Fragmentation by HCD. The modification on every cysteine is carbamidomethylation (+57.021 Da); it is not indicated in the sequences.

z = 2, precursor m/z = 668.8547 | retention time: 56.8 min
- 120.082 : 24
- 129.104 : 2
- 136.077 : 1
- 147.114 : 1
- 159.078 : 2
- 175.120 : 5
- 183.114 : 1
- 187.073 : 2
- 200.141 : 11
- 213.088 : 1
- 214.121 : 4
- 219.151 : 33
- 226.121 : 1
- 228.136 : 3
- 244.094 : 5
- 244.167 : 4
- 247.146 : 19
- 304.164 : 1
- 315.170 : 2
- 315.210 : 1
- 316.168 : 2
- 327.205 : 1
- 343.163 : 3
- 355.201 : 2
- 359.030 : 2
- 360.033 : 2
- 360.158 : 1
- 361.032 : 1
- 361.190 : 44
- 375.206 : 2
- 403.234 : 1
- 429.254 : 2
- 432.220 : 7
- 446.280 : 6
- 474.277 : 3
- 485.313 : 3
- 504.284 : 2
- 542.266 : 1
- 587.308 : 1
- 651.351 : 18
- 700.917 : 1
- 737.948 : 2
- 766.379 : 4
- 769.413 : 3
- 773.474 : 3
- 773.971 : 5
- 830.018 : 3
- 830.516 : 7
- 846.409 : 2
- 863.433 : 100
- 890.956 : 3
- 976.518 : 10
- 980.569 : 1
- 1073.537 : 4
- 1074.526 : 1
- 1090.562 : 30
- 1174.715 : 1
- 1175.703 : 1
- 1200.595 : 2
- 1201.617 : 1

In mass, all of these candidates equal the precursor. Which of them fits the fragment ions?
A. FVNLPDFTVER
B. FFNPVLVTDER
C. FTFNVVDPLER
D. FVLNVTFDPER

FVNLPDFTVER (A). The b and y ion matches total 13 for A, 2 for B, 3 for C and 7 for D.

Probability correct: 0.99
Explained peaks:
120.082	F immonium
175.120	y1
200.141	internal-NL-CO
213.088	internal-PD
214.121	internal-VN
219.151	a2
228.136	internal-NL
247.146	b2
304.164	y2
327.205	internal-VNL
360.158	internal-PDF
361.190	b3
403.234	y3
432.220	y7^2
446.280	a4
474.277	b4
504.284	y4
651.351	y5
766.379	y6
846.409	y7-NH3
863.433	y7
976.518	y8
1073.537	y9-NH3
1090.562	y9